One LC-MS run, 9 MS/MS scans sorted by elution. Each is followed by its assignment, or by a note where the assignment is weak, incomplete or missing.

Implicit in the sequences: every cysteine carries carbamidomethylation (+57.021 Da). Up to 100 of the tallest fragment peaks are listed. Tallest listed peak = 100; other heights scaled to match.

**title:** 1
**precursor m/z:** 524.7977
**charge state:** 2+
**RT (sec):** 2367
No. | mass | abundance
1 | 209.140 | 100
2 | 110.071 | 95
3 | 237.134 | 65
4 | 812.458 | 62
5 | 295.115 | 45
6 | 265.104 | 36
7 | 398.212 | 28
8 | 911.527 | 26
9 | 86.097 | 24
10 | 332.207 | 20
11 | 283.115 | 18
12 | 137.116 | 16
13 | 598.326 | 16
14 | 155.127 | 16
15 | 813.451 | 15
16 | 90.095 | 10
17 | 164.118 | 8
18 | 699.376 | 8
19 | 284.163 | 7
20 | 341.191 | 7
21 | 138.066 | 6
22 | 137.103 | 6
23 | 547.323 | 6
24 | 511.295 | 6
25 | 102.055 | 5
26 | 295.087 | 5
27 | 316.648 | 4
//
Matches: no confident match

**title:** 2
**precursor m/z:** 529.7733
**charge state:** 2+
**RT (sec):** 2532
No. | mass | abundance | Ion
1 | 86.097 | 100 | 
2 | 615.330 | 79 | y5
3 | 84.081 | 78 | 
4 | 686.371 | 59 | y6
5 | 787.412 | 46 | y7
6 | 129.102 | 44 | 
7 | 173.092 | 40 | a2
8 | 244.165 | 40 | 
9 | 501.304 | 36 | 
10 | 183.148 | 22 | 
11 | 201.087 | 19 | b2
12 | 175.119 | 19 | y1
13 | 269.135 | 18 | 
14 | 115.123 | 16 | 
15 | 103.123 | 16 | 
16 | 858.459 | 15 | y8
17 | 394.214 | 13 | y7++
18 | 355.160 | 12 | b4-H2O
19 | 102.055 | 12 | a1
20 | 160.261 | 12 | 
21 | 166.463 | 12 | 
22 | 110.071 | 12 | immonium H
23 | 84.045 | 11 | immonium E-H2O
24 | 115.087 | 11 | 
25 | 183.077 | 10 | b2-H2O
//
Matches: {"EAATAGFHVR": "probable"}
Mods: none
Mass error: +1.5 ppm

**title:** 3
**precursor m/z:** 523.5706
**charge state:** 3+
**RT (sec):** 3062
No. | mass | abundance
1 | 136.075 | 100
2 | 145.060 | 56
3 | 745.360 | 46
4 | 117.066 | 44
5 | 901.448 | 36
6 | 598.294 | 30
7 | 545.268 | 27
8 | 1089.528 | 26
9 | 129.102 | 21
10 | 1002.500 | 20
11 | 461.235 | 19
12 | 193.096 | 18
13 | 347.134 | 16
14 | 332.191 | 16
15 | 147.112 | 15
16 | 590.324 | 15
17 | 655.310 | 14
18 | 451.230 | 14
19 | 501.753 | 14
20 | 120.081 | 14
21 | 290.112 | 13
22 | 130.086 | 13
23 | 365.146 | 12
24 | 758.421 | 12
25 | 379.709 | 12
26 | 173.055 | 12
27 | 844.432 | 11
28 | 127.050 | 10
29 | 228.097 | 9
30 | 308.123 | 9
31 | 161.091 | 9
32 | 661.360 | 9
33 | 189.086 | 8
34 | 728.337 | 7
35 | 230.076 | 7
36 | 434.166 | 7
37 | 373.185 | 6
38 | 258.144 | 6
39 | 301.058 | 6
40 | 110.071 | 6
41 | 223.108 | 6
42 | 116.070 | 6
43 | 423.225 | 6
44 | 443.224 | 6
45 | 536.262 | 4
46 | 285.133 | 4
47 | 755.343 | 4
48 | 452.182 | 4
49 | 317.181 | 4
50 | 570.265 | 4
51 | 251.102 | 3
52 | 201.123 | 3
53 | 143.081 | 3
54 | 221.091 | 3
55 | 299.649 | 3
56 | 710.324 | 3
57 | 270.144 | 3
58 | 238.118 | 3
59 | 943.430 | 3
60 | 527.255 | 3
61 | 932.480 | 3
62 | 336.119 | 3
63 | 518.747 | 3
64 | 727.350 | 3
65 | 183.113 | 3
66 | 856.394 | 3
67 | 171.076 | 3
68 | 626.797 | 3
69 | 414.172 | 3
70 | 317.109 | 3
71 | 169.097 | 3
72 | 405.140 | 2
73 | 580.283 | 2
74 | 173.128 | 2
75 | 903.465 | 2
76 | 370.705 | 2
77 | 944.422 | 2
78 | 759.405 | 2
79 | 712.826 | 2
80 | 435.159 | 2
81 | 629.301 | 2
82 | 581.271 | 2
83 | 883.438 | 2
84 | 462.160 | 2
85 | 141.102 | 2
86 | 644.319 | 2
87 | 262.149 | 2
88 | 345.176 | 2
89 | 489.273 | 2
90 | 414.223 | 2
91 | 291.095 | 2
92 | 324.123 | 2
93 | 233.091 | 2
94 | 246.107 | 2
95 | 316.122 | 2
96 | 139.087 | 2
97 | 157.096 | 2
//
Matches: no peptide assigned

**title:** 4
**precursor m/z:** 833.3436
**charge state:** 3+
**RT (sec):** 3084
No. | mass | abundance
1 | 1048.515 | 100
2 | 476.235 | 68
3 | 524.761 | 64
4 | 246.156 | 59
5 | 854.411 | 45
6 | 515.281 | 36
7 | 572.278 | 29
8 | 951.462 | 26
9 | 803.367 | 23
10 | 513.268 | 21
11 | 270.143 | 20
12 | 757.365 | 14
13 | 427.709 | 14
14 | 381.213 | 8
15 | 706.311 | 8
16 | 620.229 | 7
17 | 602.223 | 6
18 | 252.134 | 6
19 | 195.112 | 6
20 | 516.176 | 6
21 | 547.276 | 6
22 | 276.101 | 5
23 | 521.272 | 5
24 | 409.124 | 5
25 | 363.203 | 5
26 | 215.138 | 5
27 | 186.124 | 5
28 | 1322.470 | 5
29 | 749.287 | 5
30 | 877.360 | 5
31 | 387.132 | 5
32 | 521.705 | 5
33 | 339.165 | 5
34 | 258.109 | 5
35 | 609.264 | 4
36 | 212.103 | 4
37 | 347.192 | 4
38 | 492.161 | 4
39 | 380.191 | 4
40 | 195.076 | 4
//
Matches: unknown

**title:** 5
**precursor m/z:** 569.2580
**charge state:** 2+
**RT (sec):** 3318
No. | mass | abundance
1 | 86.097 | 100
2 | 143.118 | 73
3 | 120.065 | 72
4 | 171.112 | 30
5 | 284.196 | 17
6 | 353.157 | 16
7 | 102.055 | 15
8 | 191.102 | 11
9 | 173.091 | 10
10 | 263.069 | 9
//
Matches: not identified

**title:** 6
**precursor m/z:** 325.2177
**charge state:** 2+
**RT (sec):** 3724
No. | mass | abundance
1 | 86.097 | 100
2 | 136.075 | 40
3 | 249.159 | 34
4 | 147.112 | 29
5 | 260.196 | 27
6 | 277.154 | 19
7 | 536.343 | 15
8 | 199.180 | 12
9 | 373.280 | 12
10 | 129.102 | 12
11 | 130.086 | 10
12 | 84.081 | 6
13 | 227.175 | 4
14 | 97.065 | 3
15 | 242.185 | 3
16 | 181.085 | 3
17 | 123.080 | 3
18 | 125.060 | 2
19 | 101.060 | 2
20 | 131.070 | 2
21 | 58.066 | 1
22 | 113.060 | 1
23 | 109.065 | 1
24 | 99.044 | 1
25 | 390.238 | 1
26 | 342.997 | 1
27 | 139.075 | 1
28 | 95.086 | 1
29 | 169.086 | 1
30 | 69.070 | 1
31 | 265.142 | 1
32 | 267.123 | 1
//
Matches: no reliable match

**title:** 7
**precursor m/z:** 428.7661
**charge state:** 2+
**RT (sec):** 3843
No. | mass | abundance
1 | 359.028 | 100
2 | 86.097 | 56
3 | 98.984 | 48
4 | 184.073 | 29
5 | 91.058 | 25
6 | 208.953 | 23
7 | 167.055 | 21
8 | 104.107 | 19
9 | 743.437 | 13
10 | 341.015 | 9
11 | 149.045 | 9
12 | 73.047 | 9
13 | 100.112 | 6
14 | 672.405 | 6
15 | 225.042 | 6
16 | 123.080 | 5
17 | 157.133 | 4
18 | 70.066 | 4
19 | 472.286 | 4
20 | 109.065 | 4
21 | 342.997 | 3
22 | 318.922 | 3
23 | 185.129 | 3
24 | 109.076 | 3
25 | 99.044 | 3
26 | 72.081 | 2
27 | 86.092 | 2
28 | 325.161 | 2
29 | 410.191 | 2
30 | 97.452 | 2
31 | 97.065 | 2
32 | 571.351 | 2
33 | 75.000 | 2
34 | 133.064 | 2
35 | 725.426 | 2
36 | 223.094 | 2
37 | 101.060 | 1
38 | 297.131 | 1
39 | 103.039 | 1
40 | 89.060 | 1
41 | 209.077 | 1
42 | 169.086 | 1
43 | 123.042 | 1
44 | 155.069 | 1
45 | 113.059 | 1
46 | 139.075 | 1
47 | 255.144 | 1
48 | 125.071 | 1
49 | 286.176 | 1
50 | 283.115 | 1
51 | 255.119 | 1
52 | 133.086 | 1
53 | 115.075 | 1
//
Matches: no reliable match

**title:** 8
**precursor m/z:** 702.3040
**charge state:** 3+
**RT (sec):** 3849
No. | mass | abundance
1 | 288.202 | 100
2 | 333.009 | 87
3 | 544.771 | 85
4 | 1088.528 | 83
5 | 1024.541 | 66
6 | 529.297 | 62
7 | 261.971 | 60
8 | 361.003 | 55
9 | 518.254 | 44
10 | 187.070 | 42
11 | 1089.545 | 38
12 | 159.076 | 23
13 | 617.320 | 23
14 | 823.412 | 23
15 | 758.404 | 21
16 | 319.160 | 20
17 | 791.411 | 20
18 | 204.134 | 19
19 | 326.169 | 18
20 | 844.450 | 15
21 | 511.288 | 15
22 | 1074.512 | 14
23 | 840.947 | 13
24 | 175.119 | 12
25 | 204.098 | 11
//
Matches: unassigned

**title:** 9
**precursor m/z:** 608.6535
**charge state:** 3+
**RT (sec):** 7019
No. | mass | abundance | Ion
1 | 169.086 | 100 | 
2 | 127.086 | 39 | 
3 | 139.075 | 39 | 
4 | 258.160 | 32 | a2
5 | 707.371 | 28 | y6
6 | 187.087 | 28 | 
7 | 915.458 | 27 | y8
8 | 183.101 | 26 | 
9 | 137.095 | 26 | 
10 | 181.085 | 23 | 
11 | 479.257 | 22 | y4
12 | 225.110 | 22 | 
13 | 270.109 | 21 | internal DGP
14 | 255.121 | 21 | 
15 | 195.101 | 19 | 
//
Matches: {"VWDGPLAGIAHVEGQFK": "possible"}

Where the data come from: The sample under study is from Chlamydomonas reinhardtii. Recorded for this sample: material: soluble secretome of mating gametes; extract: SDS-PAGE gel slice, tryptic digest. Proteins were digested with trypsin. Recorded on Orbitrap Fusion.